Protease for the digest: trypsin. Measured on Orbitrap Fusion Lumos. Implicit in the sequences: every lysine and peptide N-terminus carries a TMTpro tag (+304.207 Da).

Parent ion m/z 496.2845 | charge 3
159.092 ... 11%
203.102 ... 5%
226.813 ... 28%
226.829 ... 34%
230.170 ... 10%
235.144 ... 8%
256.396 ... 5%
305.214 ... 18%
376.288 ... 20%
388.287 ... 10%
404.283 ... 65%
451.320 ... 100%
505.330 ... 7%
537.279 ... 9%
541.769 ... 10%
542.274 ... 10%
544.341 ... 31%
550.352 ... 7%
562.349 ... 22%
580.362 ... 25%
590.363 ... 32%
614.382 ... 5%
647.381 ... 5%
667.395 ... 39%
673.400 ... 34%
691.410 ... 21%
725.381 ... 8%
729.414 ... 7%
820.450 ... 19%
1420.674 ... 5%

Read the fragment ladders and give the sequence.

Charge 3+ and m/z 496.2845 put the neutral mass of the precursor at 1485.832 Da.

From a start of water plus a proton (19.018), the y ions read from the C-terminal end:
y1 451.320: +432.302 = K(+304.21)
y2 580.362: +129.042 = E
y3 667.395: +87.033 = S
What is left from the last y ion to MH+: 819.44 = a stretch of undetermined residues

b ladder, read from the N-terminal end, beginning with a proton (1.007):
b1 404.283: +403.276 = V with the terminal +304.21
b2 590.363: +186.080 = W
b3 691.410: +101.047 = T
b4 820.450: +129.040 = E
Step from the final b ion to the whole peptide (MH+ - H2O): 648.38 = a stretch of undetermined residues

The spectrum is assigned to VWTESEK, calculated mass 1485.832 Da.

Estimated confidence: 99%
Fragment annotation: 159.09: imm. W, 305.21: tag ion, 376.29: a1, 404.28: b1, 451.32: y1, 562.35: y2-H2O, 580.36: y2, 590.36: b2, 667.40: y3, 673.40: b3-H2O, 691.41: b3, 820.45: b4